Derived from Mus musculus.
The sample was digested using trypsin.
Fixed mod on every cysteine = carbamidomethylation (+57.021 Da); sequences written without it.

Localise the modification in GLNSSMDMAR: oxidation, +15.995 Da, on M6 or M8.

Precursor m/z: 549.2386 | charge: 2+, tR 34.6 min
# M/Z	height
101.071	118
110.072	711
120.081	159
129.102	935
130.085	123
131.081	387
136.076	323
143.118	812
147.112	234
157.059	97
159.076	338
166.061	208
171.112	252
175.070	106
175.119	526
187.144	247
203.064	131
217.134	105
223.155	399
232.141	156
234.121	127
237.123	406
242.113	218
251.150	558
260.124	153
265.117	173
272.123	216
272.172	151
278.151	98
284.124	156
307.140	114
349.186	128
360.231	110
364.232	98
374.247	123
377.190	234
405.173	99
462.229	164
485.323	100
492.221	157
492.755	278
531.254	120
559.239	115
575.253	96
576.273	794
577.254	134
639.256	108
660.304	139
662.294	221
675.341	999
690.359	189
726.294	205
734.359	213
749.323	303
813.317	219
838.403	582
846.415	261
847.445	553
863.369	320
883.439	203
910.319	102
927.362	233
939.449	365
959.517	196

Site = M6; peptide = GLNSSM(+15.99)DMAR. For y3+ at 377.190 and y4+ at 492.221, M6 gives a match and placement on M8 gives none.

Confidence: 0.99
Peak identities: 143.12 (a2+) | 171.11 (b2+) | 175.12 (y1+) | 377.19 (y3+) | 492.22 (y4+) | 639.26 (y5+) | 662.29 (y6-CH4SO+) | 726.29 (y6+) | 749.32 (y7-CH4SO+) | 813.32 (y7+) | 863.37 (y8-CH4SO+) | 927.36 (y8+)
Probably co-isolated: SATYVNTEGR, charge 2, m/z 549.26; its peaks: 159.08 (b2+) | 232.14 (y2+) | 260.12 (b3+) | 462.23 (y4+) | 576.27 (y5+) | 675.34 (y6+) | 838.40 (y7+) | 939.45 (y8+)